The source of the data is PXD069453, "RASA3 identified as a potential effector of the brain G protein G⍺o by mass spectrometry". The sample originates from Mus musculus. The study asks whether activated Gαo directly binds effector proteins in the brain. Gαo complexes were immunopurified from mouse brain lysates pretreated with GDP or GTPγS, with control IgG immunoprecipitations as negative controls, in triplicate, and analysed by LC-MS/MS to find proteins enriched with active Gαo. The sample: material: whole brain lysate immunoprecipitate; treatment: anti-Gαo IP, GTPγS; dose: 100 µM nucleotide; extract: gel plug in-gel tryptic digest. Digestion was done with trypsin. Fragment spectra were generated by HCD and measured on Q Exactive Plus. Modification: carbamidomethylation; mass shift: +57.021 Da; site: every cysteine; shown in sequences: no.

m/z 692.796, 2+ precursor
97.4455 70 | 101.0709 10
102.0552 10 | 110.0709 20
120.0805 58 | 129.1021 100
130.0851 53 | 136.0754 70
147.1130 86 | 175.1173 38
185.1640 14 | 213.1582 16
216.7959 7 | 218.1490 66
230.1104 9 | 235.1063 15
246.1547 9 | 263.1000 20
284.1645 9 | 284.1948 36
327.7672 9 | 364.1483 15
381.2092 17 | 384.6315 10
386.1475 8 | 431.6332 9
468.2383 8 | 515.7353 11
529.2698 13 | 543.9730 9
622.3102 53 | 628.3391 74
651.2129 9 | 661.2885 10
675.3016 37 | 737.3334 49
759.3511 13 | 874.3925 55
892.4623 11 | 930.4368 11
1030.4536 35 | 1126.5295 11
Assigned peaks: 147.1130 (y1), 218.1490 (y2), 381.2092 (y3), 468.2383 (y4), 622.3102 (y6), 737.3334 (y7), 874.3925 (y8), 263.1000 (b2), 364.1483 (b3), 129.1021 (y1-H2O), 130.0851 (y1-NH3), 235.1063 (a2), 386.1475 (internal TM[Oxidation]H), 110.0709 (imm H), 120.0805 (imm F), 136.0754 (imm Y)
Possible peptides:
  FDTM[Oxidation]HDGPSYAK (confident, 99%)
Modifications: oxidation on M4 | Elemental formula: C60H85N15O21S | Matched intensity: 58% | Cleavages seen: 9 of 11 | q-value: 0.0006 | Protein match: Neurabin-1 (Ppp1r9a, H3BJD6) | Location: 127-138 | Order not fixed by the main ion series: F1-D2, G7-P8